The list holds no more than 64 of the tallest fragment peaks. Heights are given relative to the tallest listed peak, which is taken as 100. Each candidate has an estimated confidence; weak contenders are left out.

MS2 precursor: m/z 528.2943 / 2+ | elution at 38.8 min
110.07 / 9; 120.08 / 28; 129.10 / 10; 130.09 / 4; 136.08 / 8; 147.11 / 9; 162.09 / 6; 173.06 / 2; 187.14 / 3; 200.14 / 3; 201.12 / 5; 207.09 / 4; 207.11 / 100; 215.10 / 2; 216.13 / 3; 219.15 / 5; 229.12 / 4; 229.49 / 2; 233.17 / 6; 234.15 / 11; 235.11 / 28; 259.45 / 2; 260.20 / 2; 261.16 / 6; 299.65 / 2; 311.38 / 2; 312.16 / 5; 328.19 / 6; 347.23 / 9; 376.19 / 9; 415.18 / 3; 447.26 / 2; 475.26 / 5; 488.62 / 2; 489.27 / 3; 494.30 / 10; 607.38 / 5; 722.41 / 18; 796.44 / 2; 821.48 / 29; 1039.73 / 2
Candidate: SFVDIFLSK
Confidence: 99%
Alternatives: none
Modified residues: none
Molecular formula: C51H78N10O14
Share of listed intensity explained: 82%
Bonds covered: 7 of 8
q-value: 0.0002
Measured neutral mass: 1054.574 Da
Ions assigned: 120.08 immonium F; 129.10 y1-H2O; 130.09 y1-NH3; 147.11 y1; 201.12 int. LS; 207.11 a2; 215.10 int. VD; 216.13 y2-H2O; 229.12 int. DI; 233.17 int. IF-CO; 234.15 y2; 235.11 b2; 261.16 int. IF; 328.19 int. VDI; 347.23 y3; 376.19 int. DIF; 475.26 int. FVDI; 489.27 int. DIFL; 494.30 y4; 607.38 y5; 722.41 y6; 821.48 y7

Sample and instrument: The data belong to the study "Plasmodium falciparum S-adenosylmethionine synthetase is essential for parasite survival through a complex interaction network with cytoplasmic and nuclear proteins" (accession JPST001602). Sample conditions: organism: Plasmodium falciparum; strain: NF54; extract: streptavidin pull-down of biotinylated proteins; method: nanoLC-MS/MS Orbitrap Exploris 480 DDA positive mode. Proteins were proteolysed with trypsin. The peptide ions were fragmented by HCD.